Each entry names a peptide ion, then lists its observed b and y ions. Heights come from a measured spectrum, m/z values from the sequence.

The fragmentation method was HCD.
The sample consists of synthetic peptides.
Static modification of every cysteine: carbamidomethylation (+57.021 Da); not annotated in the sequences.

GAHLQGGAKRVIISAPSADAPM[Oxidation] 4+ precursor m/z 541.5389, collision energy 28
pic 166.05 / 15.0 = y1
pic 263.11 / 100.0 = y2
pic 266.12 / 4.0 = b3
pic 334.14 / 5.0 = y3
pic 379.21 / 3.0 = b4
pic 434.60 / 1.0 = b13 3+
pic 487.29 / 6.0 = b15 3+
pic 507.27 / 2.0 = b5
pic 519.64 / 4.0 = b16 3+
pic 548.65 / 7.0 = b17 3+
pic 572.33 / 2.0 = b18 3+
pic 594.85 / 4.0 = b12 2+
pic 610.67 / 33.0 = b19 3+
pic 634.35 / 5.0 = b20 3+
pic 651.39 / 6.0 = b13 2+
pic 694.91 / 6.0 = b14 2+
pic 704.29 / 3.0 = y7
pic 730.43 / 41.0 = b15 2+
pic 822.47 / 5.0 = b17 2+
pic 857.99 / 2.0 = b18 2+
pic 915.50 / 22.0 = b19 2+
pic 951.02 / 2.0 = b20 2+

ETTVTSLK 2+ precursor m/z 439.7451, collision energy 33
pic 147.11 / 30.0 = y1
pic 231.10 / 3.0 = b2
pic 260.20 / 19.0 = y2
pic 347.23 / 29.0 = y3
pic 448.28 / 100.0 = y4
pic 547.34 / 34.0 = y5
pic 648.39 / 35.0 = y6
pic 749.44 / 5.0 = y7

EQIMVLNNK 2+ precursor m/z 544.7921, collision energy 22
pic 258.11 / 36.4 = b2
pic 371.19 / 18.2 = b3
pic 375.20 / 27.3 = y3
pic 416.24 / 18.2 = y7 2+
pic 488.28 / 100.0 = y4
pic 587.35 / 63.6 = y5
pic 718.39 / 81.8 = y6
pic 831.48 / 54.5 = y7

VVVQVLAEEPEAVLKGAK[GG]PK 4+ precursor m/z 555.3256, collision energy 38
pic 147.11 / 7.0 = y1
pic 199.14 / 43.0 = b2
pic 244.17 / 53.0 = y2
pic 298.21 / 20.0 = b3
pic 371.73 / 5.0 = y6 2+
pic 417.92 / 14.0 = y11 3+
pic 426.27 / 61.0 = b4
pic 428.27 / 4.0 = y7 2+
pic 477.81 / 3.0 = y8 2+
pic 486.30 / 15.0 = y3
pic 513.33 / 20.0 = y9 2+
pic 525.34 / 40.0 = b5
pic 557.34 / 7.0 = y4
pic 577.85 / 13.0 = y10 2+
pic 614.36 / 66.0 = y5
pic 626.37 / 100.0 = y11 2+
pic 638.42 / 11.0 = b6
pic 690.90 / 5.0 = y12 2+
pic 691.40 / 6.0 = b19 3+
pic 742.46 / 46.0 = y6
pic 755.42 / 5.0 = y13 2+
pic 790.94 / 11.0 = y14 2+
pic 847.48 / 3.0 = y15 2+
pic 855.54 / 49.0 = y7
pic 954.61 / 17.0 = y8
pic 1025.65 / 24.0 = y9
pic 1154.69 / 8.0 = y10
pic 1251.74 / 22.0 = y11